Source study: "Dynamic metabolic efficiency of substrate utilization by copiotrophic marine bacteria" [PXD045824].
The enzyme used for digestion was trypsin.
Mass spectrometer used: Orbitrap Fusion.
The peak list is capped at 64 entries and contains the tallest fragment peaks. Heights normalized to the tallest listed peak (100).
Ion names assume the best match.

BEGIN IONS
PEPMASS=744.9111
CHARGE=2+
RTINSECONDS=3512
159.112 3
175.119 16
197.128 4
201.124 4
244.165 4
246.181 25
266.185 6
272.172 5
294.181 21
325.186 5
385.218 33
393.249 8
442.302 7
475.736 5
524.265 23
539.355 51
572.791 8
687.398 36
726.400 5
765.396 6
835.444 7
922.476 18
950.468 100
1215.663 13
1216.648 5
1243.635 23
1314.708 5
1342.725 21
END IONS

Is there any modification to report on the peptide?
No.

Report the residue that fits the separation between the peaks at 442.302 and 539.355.
Observed difference: 97.053. Matching residue: proline (P). Residue mass: 97.053.

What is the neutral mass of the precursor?
By the relation M = (m/z − 1.00728) × 2, M is 1487.808 Da.

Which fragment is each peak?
[(197.128, "int(PV)"), (201.124, "a2"), (246.181, "y2"), (294.181, "int(PPV)"), (385.218, "b3"), (393.249, "int(PPVV)"), (442.302, "y4"), (475.736, "b9^2"), (524.265, "b10^2"), (539.355, "y5"), (572.791, "b11^2"), (687.398, "y13^2"), (765.396, "b7"), (922.476, "a9"), (950.468, "b9"), (1243.635, "b12"), (1314.708, "a13"), (1342.725, "b13")]

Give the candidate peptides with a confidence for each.
DLRPGPEGQPPVVK
ID confidence: near certain

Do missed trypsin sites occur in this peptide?
None present.

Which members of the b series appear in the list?
b3, b7, b9, b10, b11, b12 and b13.

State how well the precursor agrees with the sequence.
Referenced to the computed m/z of 744.9121, the error is -1.3 ppm.